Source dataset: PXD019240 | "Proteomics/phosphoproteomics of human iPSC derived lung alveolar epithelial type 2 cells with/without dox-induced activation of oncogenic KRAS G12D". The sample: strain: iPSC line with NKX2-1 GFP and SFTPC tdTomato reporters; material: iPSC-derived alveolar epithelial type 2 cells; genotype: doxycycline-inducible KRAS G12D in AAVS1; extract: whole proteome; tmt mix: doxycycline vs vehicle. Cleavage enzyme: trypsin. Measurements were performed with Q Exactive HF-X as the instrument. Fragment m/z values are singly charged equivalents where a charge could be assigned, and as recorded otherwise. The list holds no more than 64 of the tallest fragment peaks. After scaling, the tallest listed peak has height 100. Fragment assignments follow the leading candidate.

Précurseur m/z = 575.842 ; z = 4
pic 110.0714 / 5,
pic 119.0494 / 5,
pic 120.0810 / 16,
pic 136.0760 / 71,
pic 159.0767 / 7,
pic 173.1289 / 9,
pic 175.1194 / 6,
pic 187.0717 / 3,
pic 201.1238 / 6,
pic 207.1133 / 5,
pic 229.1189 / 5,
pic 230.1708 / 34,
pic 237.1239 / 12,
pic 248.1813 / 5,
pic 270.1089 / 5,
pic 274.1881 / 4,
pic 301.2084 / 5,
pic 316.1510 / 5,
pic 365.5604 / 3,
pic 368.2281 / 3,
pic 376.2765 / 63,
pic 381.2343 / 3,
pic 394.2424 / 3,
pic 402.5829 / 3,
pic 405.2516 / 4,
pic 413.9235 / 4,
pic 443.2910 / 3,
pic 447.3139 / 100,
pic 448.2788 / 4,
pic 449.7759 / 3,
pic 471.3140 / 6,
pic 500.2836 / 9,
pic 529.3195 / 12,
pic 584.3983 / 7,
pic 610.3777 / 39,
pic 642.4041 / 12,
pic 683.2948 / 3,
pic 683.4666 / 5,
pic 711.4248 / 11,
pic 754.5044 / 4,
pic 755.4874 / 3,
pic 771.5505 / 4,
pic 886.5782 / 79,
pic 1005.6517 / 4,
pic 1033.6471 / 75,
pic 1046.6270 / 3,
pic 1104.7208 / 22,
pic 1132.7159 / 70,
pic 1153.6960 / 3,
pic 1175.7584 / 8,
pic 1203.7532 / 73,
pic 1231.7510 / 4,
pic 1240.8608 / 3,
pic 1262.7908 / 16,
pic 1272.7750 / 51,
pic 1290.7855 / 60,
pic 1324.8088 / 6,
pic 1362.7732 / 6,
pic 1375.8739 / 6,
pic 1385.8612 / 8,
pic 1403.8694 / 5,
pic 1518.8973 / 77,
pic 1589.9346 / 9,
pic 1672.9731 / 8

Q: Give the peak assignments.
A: {"imm. F": 120.0810, "imm. Y": 136.0760, "int AS": 159.0767, "int SI-CO": 173.1289, "int DA": 187.0717, "int SI": 201.1238, "int ID": 229.1189, "intact tag": 230.1708, "b1": 301.2084, "int SID": 316.1510, "y1": 376.2765, "y2": 447.3139, "y3": 610.3777, "y4": 711.4248, "b3": 771.5505, "b4": 886.5782, "a5": 1005.6517, "b5": 1033.6471, "a6": 1104.7208, "b6": 1132.7159, "a7": 1175.7584, "b7": 1203.7532, "a8": 1262.7908, "b8-H2O": 1272.7750, "b8": 1290.7855, "a9": 1375.8739, "b9-H2O": 1385.8612, "b9": 1403.8694, "b10": 1518.8973, "b11": 1589.9346, "b12-H2O": 1672.9731}

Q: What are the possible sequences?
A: [+229.1629]-ALK[+229.1629]DFVASIDATYAK[+229.1629] [secure, 99%]

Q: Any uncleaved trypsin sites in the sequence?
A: 1 missed: after K3.

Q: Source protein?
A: DNA replication licensing factor MCM3 (MCM3, P25205), residues 79 to 93.